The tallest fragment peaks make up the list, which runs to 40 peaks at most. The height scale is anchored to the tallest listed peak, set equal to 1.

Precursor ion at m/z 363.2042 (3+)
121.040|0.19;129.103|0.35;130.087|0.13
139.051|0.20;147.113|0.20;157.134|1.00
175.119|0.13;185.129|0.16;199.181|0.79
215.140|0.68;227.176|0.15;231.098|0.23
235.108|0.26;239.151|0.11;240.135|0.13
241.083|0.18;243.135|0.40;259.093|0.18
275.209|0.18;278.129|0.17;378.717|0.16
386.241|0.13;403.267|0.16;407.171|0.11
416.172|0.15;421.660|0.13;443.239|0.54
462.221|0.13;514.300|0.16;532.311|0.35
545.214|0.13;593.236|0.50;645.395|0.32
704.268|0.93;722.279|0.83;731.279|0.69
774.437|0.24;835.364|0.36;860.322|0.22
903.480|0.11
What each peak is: 147.11 y1 +K, 275.21 y2 +K, 403.27 y3 +Q, 532.31 y4 +E, 645.40 y5 +I, 774.44 y6 +E, 903.48 y7 +E, 185.13 b2 +AL, 129.10 y1-H2O, 130.09 y1-NH3, 386.24 y3-NH3, 514.30 y4-H2O, 378.72 y6-H2O^2, 443.24 y7-H2O^2, 157.13 a2
Matches:
1. ALEEIEQKK, probability 99%
Modifications: none | Calculated monoisotopic mass: 1086.5921 Da | Error: -1.2 ppm | Intensity explained: 35% | Cleavages seen: 7 of 8 | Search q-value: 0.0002 | Measured neutral mass: 1086.591 Da | Residues whose order the peaks leave open: A1-L2

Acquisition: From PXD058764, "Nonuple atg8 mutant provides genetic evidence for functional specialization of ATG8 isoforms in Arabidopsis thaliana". Material from Arabidopsis thaliana was analysed. Protein digestion was performed with trypsin. Fragmentation by HCD; spectra measured on Orbitrap Exploris 480.